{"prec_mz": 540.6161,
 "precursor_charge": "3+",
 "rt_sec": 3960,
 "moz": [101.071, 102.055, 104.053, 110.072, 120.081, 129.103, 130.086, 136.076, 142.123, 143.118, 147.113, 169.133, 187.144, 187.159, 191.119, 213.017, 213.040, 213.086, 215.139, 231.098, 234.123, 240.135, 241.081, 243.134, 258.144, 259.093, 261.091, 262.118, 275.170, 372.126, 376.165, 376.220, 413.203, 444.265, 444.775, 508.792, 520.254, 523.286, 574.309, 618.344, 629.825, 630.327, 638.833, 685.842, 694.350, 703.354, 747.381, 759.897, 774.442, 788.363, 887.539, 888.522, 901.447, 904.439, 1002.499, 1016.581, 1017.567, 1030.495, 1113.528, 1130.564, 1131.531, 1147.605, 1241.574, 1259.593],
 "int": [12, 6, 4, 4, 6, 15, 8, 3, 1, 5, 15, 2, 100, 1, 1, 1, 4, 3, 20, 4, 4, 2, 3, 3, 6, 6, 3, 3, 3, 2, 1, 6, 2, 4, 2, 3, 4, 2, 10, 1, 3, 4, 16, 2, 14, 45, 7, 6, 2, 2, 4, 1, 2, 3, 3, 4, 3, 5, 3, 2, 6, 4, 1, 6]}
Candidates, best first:
1. TLEEMELRIETQK	very high, 99%
Molecular formula: C68H118N18O25S | Calculated monoisotopic mass: 1618.8236 Da | Mass error: +1.8 ppm | Intensity explained: 78%
Peak assignments: immonium Q at 101.071; immonium E at 102.055; immonium M at 104.053; y(1)-H2O at 129.103; y(1)-NH3 at 130.086; y(1) at 147.113; a(2) at 187.144; internal-ET-H2O at 213.086; b(2) at 215.139; internal-ET at 231.098; internal-EE-H2O at 241.081; internal-LE at 243.134; y(2)-NH3 at 258.144; internal-EE at 259.093; internal-EM at 261.091; y(2) at 275.170; y(3) at 376.220; y(7)^2 at 444.265; y(8)^2 at 508.792; y(9)^2 at 574.309; y(5) at 618.344; y(10)-H2O^2 at 629.825; y(10)-NH3^2 at 630.327; y(10)^2 at 638.833; y(11)-H2O^2 at 694.350; y(11)^2 at 703.354; y(12)^2 at 759.897; y(6) at 774.442; y(7) at 887.539; b(8) at 1002.499; y(8) at 1016.581; y(9) at 1147.605

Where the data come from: The analysed material came from Mus musculus. The sample: strain: C57BL/10J; extract: SDS lysate, MED FASP LysC and trypsin digest. Protease: trypsin. Measured on Q Exactive HF (HCD).